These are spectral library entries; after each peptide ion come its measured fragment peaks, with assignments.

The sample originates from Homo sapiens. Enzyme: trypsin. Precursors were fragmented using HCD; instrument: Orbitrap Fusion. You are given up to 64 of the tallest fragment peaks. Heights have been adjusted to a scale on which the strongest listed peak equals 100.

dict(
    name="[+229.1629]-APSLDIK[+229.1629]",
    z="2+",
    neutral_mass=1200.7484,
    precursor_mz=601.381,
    ms2=[
    (157.0960,3,"int. PS-CO"),
    (173.1489,4),
    (174.3840,2),
    (175.1180,14),
    (175.1561,4),
    (176.1590,5),
    (185.0922,5,"int. PS"),
    (186.1506,4),
    (188.1596,6),
    (226.2535,6),
    (226.2853,8),
    (229.1653,3),
    (230.1695,100,"tag ion"),
    (271.1745,3),
    (272.2098,2),
    (273.2119,48,"a1"),
    (280.1651,4),
    (301.1628,3),
    (301.2065,61,"b1"),
    (316.1504,3,"int. SLD"),
    (376.2751,31,"y1"),
    (398.2583,2,"b2"),
    (413.2032,20,"int. PSLD"),
    (447.3099,2),
    (451.2822,4,"y6++"),
    (457.2942,2,"a3"),
    (485.2928,7,"b3"),
    (489.3584,50,"y2"),
    (498.2924,3),
    (541.4496,2),
    (544.3072,3),
    (566.3253,19),
    (569.3515,3),
    (570.3810,3,"a4"),
    (572.3263,14),
    (592.8810,3),
    (598.3780,4,"b4"),
    (604.3862,13,"y3"),
    (633.3486,2),
    (672.3822,3),
    (713.4006,39,"b5"),
    (717.4709,6,"y4"),
    (744.4285,6),
    (745.3867,10),
    (757.3792,5),
    (804.5000,8,"y5"),
    (816.4227,3),
    (826.4860,4,"b6"),
    (828.4583,3),
    (844.4687,5),
    (856.4461,2),
    (883.5509,2,"y6-H2O"),
    (901.5533,60,"y6"),
    (972.5942,8),
    (973.5497,6),
    (974.5245,4),
    (1027.6002,3),
    (1029.6094,3),
    (1043.6235,10),
    (1044.6282,28),
    (1045.6162,25),
    (1046.6326,20),
    (1047.6200,19)
]
)
Chance of being right: 99%

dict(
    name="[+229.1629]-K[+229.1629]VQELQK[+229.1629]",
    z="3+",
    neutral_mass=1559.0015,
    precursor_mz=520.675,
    ms2=[
    (158.1318,6),
    (166.4576,5),
    (175.1566,5),
    (188.1589,6),
    (226.2690,36),
    (230.1698,74,"tag ion"),
    (280.2199,20),
    (294.2181,22,"b1++"),
    (329.7558,27),
    (330.2620,10),
    (343.7525,21,"b2++"),
    (376.2755,35,"y1"),
    (393.7834,17),
    (407.7836,36,"b3++"),
    (430.3004,8),
    (458.3050,28),
    (472.3029,55,"b4++"),
    (486.3170,6),
    (487.3102,9,"y2-NH3"),
    (504.3314,30,"y2"),
    (514.3354,7),
    (514.6712,9,"prec-H2O+++"),
    (514.8450,11),
    (515.0003,19,"prec-NH3+++"),
    (528.8452,28,"b5++"),
    (578.8674,6),
    (587.4265,9,"b1"),
    (592.8688,10,"b6++"),
    (601.8828,15),
    (617.4170,29,"y3"),
    (665.9282,16),
    (670.6280,6),
    (693.4380,16),
    (693.9270,7),
    (701.4458,31),
    (701.9453,100),
    (703.4469,86),
    (746.4608,15,"y4"),
    (747.4750,6),
    (789.4760,6),
    (814.5587,8,"b3"),
    (874.5297,10,"y5"),
    (915.6035,7,"a4"),
    (943.6017,11,"b4"),
    (973.5848,19,"y6"),
    (1065.0619,6),
    (1173.7177,7),
    (1245.7620,23),
    (1247.7513,18),
    (1248.7698,7),
    (1249.7725,16),
    (1251.7726,17)
]
)
Chance of being right: 99%

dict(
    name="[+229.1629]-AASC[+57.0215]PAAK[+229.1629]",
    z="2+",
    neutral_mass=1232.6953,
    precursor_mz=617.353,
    ms2=[
    (121.0328,3),
    (133.0423,8,"immonium C(cam)"),
    (136.0753,4),
    (141.1028,3),
    (156.7086,3),
    (158.0918,7),
    (169.1322,8),
    (173.1492,6),
    (175.1185,13),
    (175.1565,4),
    (176.1577,3),
    (186.1540,3),
    (188.1596,9),
    (226.2631,18),
    (230.1695,100,"tag ion"),
    (237.1362,5),
    (248.1809,9),
    (273.2126,18,"a1"),
    (286.1477,3),
    (301.2058,23,"b1"),
    (303.1763,8),
    (337.6744,4),
    (344.2482,5,"a2"),
    (345.1920,3),
    (372.2424,16,"b2"),
    (376.2735,30,"y1"),
    (431.2798,4,"a3"),
    (447.3114,20,"y2"),
    (458.2787,8),
    (459.2767,19,"b3"),
    (461.2318,4),
    (488.2573,4),
    (510.2499,3),
    (511.9655,3),
    (518.3484,6,"y3"),
    (529.2684,6),
    (532.2728,9),
    (533.7863,4),
    (546.3141,8),
    (584.2986,4),
    (588.8106,5),
    (590.3032,6),
    (590.6379,5),
    (591.3063,22,"a4"),
    (601.3025,5),
    (608.3429,6,"prec-H2O++"),
    (615.3990,48,"y4"),
    (619.3084,22,"b4"),
    (664.3585,11),
    (674.3446,4),
    (759.3972,4,"a6"),
    (775.4292,8,"y5"),
    (787.3992,10,"b6"),
    (830.4083,8),
    (858.4299,9,"b7"),
    (860.4799,4),
    (862.4691,10,"y6"),
    (876.4322,4),
    (933.4938,14,"y7"),
    (1004.5405,12),
    (1075.5718,16),
    (1076.5769,44),
    (1080.5654,6),
    (1241.8164,3)
]
)
Chance of being right: 99%

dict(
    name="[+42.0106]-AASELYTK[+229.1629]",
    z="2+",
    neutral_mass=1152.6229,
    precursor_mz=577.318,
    ms2=[
    (120.0806,5),
    (133.9051,2),
    (136.0753,24,"immonium Y"),
    (141.0653,22,"int. AS-H2O"),
    (157.0970,3,"a2"),
    (159.0760,5,"int. AS"),
    (171.0765,3),
    (173.1497,3),
    (175.1190,6),
    (175.1560,4),
    (184.0970,3),
    (185.0915,56,"b2"),
    (186.1520,2),
    (188.1589,3),
    (189.0870,9,"int. SE-CO"),
    (197.1284,3),
    (199.0705,37,"int. SE-H2O"),
    (212.1008,3),
    (215.1381,7),
    (217.0810,29,"int. SE"),
    (226.1183,4),
    (226.2538,4),
    (226.2845,7),
    (230.1694,62,"tag ion"),
    (242.1126,5),
    (244.1291,7,"a3"),
    (248.1800,11),
    (249.1582,4),
    (254.1129,100,"b3-H2O"),
    (270.1075,20,"int. ASE-H2O"),
    (272.1237,22,"b3"),
    (273.2133,2),
    (288.1174,7,"int. ASE"),
    (315.2608,2),
    (330.1658,4,"int. SEL"),
    (343.2525,7),
    (345.2003,3),
    (359.2095,4),
    (365.1455,3),
    (368.7345,2),
    (376.2744,63,"y1"),
    (383.1542,50,"b4-H2O"),
    (401.1644,14,"b4"),
    (433.2968,3),
    (438.7490,3),
    (447.3103,7),
    (456.3398,3),
    (459.3116,9,"y2-H2O"),
    (476.3214,5),
    (477.3222,98,"y2"),
    (487.3080,5),
    (489.3576,2),
    (529.3167,3),
    (593.3996,3),
    (622.3777,17,"y3-H2O"),
    (639.3820,4),
    (640.3845,82,"y3"),
    (658.3549,4),
    (735.4591,5,"y4-H2O"),
    (753.4687,27,"y4"),
    (778.3907,4),
    (864.5013,3,"y5-H2O"),
    (882.5116,7,"y5"),
    (998.6159,2)
]
)
Chance of being right: 99%